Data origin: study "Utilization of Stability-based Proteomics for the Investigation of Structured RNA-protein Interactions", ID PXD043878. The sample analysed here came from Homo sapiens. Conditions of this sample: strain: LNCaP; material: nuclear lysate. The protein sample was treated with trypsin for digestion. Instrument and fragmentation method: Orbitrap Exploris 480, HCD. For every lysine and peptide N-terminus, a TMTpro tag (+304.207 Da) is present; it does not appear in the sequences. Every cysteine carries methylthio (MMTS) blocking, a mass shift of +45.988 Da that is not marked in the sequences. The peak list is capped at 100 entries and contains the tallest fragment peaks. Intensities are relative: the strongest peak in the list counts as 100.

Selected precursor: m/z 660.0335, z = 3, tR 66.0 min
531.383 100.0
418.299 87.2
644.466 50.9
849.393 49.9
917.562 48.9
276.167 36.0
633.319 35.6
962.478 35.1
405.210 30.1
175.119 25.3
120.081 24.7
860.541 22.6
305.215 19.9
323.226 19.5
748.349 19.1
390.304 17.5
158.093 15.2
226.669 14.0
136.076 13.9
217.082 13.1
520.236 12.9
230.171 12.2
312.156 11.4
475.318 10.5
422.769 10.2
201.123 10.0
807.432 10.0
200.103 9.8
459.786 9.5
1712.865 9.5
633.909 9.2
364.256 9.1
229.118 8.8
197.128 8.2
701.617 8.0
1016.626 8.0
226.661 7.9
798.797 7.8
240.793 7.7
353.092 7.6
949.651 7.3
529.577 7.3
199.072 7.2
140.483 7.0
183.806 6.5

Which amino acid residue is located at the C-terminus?
Arginine, symbol R.

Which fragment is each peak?
175.12: y1
276.17: y2
405.21: y3
520.24: y4
633.32: y5
748.35: y6
849.39: y7
962.48: y8
418.30: b1
531.38: b2
644.47: b3
860.54: b5
917.56: b6
1016.63: b7
158.09: y1-NH3
390.30: a1
199.07: int. TD-H2O
201.12: int. DL-CO
217.08: int. TD
229.12: int. DL
305.22: whole tag

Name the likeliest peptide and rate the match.
LIITDGVITDLDETR
Assignment confidence: 0.99
Close rivals: nothing close

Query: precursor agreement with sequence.
With a calculated m/z of 660.0391, the error comes to -8.5 ppm.

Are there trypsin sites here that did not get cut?
No missed sites.

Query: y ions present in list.
y1, y2, y3, y4, y5, y6, y7 and y8.